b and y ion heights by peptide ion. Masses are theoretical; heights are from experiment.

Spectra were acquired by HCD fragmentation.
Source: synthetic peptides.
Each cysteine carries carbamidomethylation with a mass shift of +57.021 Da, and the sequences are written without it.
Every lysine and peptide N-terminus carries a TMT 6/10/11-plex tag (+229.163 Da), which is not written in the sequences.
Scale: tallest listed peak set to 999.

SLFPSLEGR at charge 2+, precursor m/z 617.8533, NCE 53
175.1190	410	y1
232.1404	609	y2
317.2022	999	b1
361.1830	50	y3
430.2863	579	b2
474.2671	20	y4
561.2991	30	y5
577.3547	300	b3
658.3519	60	y6
761.4395	30	b5
805.4203	10	y7

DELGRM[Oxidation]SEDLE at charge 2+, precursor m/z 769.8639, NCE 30
148.0604	80	y1
261.1445	100	y2
345.1971	360	b1
400.7268	180	b5++
474.2397	260	b2
517.7606	20	b7++
582.2819	120	b8++
587.3238	120	b3
639.7953	999	b9++
644.3453	100	b4
696.3373	220	b10++
800.4464	40	b5
1065.4882	20	y9
1194.5306	40	y10

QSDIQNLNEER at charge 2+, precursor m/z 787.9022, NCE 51
175.1190	480	y1
304.1616	200	y2
358.2288	220	b1
433.2041	20	y3
445.2608	100	b2
547.2471	20	y4
560.2878	999	b3
660.3311	20	y5
673.3718	140	b4
801.4304	80	b5
915.4733	30	b6
1015.5167	20	y8

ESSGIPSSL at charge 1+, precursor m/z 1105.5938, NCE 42
132.1019	20	y1
219.1339	40	y2
306.1660	10	y3
359.2128	380	b1
403.2187	40	y4
446.2448	260	b2
533.2769	569	b3
590.2983	999	b4
703.3824	80	b5

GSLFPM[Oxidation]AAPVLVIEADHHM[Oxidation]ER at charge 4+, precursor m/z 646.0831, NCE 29
175.1190	20	y1
304.1616	10	y2
363.1610	40	y5++
374.2237	40	b2
451.1969	20	y3
456.1931	20	y7++
487.3078	380	b3
520.7144	10	y8++
521.2646	50	y13+++
577.2564	30	y9++
588.2559	50	y4
626.7906	50	y10++
634.3762	999	b4
649.9854	310	y17+++
683.3326	110	y11++
725.3148	70	y5
732.8668	20	y12++
781.3932	430	y13++
816.9117	60	y14++
840.3417	30	y6
852.4303	120	y15++
878.4644	20	b6
911.3788	60	y7
925.9480	30	y16++
949.5015	30	b7
974.4744	50	y17++
1020.5386	40	b8
1040.4214	90	y8
1153.5055	100	y9
1252.5739	50	y10
1365.6580	20	y11
1561.7792	20	y13

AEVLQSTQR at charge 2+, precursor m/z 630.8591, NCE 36
175.1190	539	y1
301.2073	300	b1
404.2252	60	y3
430.2499	609	b2
491.2572	150	y4
529.3184	829	b3
619.3158	170	y5
642.4024	999	b4
732.3999	400	y6
770.4610	719	b5
831.4683	490	y7
857.4930	310	b6
958.5406	200	b7
960.5109	549	y8

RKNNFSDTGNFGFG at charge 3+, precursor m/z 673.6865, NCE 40
223.1077	360	y2
280.1292	20	y3
372.2682	30	b2++
386.2713	40	b1
429.2897	50	b3++
486.3112	70	b4++
559.8454	60	b5++
603.3614	70	b6++
660.8749	929	b7++
711.3987	100	b8++
739.9094	380	b9++
796.9309	999	b10++
870.4651	50	b11++
898.9758	80	b12++
1320.7424	20	b7

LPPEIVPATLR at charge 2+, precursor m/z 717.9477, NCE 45
175.1190	789	y1
279.1739	30	y5++
288.2030	160	y2
343.2543	999	b1
389.2507	90	y3
440.3070	60	b2
460.2878	40	y4
498.2979	30	y9++
546.8242	30	y10++
557.3406	779	y5
656.4090	230	y6
666.4024	230	b4
769.4930	330	y7
779.4865	110	b5
878.5549	30	b6
898.5356	150	y8
995.5884	300	y9
1092.6411	390	y10